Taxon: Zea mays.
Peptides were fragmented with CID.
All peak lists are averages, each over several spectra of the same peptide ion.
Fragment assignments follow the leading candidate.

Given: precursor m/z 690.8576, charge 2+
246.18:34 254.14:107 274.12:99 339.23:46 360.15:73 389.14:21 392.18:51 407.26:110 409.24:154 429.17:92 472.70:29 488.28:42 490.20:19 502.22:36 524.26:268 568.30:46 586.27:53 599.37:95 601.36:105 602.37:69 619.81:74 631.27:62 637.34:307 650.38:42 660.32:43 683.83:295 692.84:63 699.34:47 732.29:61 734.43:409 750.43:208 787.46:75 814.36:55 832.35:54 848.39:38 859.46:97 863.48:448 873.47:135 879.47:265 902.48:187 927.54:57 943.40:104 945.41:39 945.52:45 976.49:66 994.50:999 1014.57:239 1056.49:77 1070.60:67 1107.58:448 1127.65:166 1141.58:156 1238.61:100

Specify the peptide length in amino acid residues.
12 residues in total.

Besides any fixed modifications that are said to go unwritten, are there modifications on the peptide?
Negative.

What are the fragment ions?
994.50 y8 | 1107.58 y9 | 637.34 y5 | 524.26 y4 | 879.47 y7 | 750.43 y6 | 409.24 y3 | 1238.61 y10 | 274.12 b3 | 619.81 y10 2+ | 360.15 internal MLD | 976.49 y8-H2O | 631.27 b6 | 392.18 internal LDY | 502.22 b5 | 246.18 y2

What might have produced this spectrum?
AAMLDEILDYVK - 99%

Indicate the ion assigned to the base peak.
The signal at m/z 994.50 is annotated y8: the last 8 residues (DEILDYVK), charge 1+.

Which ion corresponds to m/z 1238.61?
That peak, m/z 1238.61, is y10: the last 10 residues (MLDEILDYVK), charge 1+.

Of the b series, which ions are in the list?
b3, b5 and b6.